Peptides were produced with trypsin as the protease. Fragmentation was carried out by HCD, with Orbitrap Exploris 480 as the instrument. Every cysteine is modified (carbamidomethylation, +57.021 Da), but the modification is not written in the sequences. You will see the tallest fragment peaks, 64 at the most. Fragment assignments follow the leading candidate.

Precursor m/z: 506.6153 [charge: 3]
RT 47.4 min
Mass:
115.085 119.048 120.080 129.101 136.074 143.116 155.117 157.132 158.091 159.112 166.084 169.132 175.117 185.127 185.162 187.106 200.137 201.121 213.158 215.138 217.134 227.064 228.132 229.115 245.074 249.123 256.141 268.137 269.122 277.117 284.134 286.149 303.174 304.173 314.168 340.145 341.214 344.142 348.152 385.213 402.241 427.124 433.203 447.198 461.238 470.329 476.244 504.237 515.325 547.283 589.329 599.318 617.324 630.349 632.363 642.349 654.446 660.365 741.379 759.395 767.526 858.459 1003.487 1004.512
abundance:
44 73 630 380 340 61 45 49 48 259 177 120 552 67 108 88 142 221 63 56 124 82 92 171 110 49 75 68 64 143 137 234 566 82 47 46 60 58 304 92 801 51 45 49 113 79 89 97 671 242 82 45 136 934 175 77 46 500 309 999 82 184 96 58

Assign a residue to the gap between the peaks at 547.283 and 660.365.
Observed 113.082, residue mass 113.084, matched to leucine or isoleucine (L/I).

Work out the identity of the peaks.
120.080 (imm F), 157.132 (int. AL-CO), 158.091 (y1-NH3), 175.117 (y1), 185.127 (int. AL), 185.162 (int. LV-CO), 200.137 (b2), 201.121 (int. VE-CO), 213.158 (int. LV), 227.064 (int. ED-H2O), 228.132 (int. VQ), 229.115 (int. VE), 245.074 (int. ED), 249.123 (int. FE-CO), 277.117 (int. FE), 286.149 (y2-NH3), 303.174 (y2), 314.168 (int. EAL), 341.214 (int. LVQ), 344.142 (int. VED), 348.152 (int. FEA), 385.213 (y3-NH3), 402.241 (y3), 461.238 (int. FEAL), 476.244 (b4), 515.325 (y4), 547.283 (b5), 599.318 (b11-H2O^2), 630.349 (y5), 642.349 (b6-H2O), 660.365 (b6), 741.379 (y6-H2O), 759.395 (y6), 858.459 (y7)

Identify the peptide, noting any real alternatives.
AKFEALVEDLVQR
Estimated confidence: 98%
Alternative assignments: none found

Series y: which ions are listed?
y1, y2, y3, y4, y5, y6 and y7.